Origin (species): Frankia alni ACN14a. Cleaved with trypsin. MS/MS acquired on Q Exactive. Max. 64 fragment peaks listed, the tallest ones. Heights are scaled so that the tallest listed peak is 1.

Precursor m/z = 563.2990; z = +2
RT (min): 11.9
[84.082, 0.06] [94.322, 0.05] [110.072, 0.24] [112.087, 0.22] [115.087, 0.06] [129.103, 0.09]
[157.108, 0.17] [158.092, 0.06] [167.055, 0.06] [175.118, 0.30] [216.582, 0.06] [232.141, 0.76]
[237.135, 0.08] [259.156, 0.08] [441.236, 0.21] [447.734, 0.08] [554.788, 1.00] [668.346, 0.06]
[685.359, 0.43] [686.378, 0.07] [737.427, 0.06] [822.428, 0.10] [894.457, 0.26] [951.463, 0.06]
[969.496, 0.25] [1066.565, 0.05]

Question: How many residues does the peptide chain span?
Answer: Length: 10 residues.

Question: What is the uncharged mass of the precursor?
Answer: From (m/z − 1.00728) × 2 we get 1124.583 Da.

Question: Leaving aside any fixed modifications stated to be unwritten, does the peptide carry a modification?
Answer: No, none to report.

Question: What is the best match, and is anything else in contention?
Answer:
1. RFHPAGVEGR [99%]

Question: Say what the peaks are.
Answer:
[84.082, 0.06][n/a] [94.322, 0.05][n/a] [110.072, 0.24][H immonium] [112.087, 0.22][R-NH3 immonium] [115.087, 0.06][n/a] [129.103, 0.09][n/a]
[157.108, 0.17][y1-H2O] [158.092, 0.06][y1-NH3] [167.055, 0.06][n/a] [175.118, 0.30][y1] [216.582, 0.06][n/a] [232.141, 0.76][y2]
[237.135, 0.08][n/a] [259.156, 0.08][n/a] [441.236, 0.21][b3] [447.734, 0.08][b8²⁺] [554.788, 1.00][parent-NH3²⁺] [668.346, 0.06][y7-NH3]
[685.359, 0.43][y7] [686.378, 0.07][n/a] [737.427, 0.06][n/a] [822.428, 0.10][y8] [894.457, 0.26][b8] [951.463, 0.06][b9]
[969.496, 0.25][y9] [1066.565, 0.05][n/a]